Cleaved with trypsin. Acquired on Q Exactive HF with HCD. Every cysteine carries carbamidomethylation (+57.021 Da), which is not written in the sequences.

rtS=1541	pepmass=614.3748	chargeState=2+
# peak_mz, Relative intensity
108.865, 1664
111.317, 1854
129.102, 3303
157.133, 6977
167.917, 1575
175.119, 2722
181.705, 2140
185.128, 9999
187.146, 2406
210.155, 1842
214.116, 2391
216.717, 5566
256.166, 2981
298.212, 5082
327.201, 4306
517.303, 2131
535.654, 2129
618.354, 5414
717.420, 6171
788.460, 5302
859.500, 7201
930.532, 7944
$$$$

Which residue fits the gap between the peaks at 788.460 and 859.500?
gap=71.040; residue=alanine (A); residue mass=71.037

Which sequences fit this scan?
ALLAAAVTTIQR (confidence 99%)

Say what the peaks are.
175.119 y1; 517.303 y4; 618.354 y5; 717.420 y6; 788.460 y7; 859.500 y8; 930.532 y9; 185.128 b2; 298.212 b3; 157.133 a2; 214.116 internal AAA; 256.166 internal LAA; 327.201 internal LAAA